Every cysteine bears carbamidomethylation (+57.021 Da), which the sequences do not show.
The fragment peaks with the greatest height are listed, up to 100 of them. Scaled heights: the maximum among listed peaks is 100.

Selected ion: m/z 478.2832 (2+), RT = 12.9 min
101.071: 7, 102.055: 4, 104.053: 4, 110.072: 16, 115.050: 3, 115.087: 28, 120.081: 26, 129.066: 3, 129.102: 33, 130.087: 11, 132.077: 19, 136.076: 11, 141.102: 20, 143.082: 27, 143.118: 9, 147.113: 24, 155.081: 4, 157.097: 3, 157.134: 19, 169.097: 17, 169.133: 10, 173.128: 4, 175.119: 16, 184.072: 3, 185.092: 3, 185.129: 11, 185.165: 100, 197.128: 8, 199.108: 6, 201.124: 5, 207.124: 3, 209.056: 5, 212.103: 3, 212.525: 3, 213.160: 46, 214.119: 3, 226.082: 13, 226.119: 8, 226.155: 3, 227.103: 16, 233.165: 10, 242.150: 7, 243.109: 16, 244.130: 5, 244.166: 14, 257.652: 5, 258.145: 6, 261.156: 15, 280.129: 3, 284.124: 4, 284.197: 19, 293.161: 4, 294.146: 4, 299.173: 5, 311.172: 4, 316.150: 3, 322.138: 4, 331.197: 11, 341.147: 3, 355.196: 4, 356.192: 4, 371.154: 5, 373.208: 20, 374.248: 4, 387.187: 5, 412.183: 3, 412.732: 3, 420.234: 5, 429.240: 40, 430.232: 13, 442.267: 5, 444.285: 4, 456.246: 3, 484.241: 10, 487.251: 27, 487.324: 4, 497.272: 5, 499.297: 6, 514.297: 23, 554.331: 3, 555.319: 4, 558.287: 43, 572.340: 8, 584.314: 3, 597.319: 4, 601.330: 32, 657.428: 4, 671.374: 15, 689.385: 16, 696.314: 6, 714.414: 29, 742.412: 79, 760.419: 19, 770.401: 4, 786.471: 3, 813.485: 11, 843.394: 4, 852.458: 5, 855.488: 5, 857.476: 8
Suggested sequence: AAAGIQLSPK
Estimated confidence: 0.90
Runners-up: none found
Mods: none | Formula: C42H74N12O13 | Monoisotopic mass: 954.5498 Da | Mass error: +2.1 ppm | Matched intensity: 16% | Bonds covered: 7 of 9 | Protein: Glyceraldehyde-3-phosphate dehydrogenase 2 (TDH2, P00358) | Position in protein: 295-304 | Taxon: Saccharomyces cerevisiae | Neutral mass: 954.552 Da | Specificity: one end was not made by the enzyme
Peak annotations: 101.071: Q immonium | 115.087: a2 | 129.102: y1-H2O | 130.087: y1-NH3 | 143.082: b2 | 147.113: y1 | 214.119: b3 | 226.155: y2-H2O | 244.166: y2 | 331.197: y3 | 444.285: y4 | 554.331: y5-H2O | 555.319: y5-NH3 | 572.340: y5 | 813.485: y8
Another precursor seems to contribute: VIAIAGGPEK (2+, m/z 477.78): 213.160: b2 | 284.197: b3 | 373.208: y3 | 430.232: y4 | 487.251: y5 | 558.287: y6 | 671.374: y7 | 742.412: y8 | 855.488: y9

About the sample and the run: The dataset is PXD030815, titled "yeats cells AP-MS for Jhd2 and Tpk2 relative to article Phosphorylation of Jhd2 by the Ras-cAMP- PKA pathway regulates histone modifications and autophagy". The sample analysed here came from Saccharomyces cerevisiae. Sample conditions: material: affinity-purified protein complexes from cell lysate; medium: YPD rich medium; time: grown to OD600 1.0; extract: anti-FLAG or IgG bead affinity purification, on-bead trypsin digest. Protein digestion was performed with trypsin. How were the spectra acquired? On Q Exactive HF, using HCD.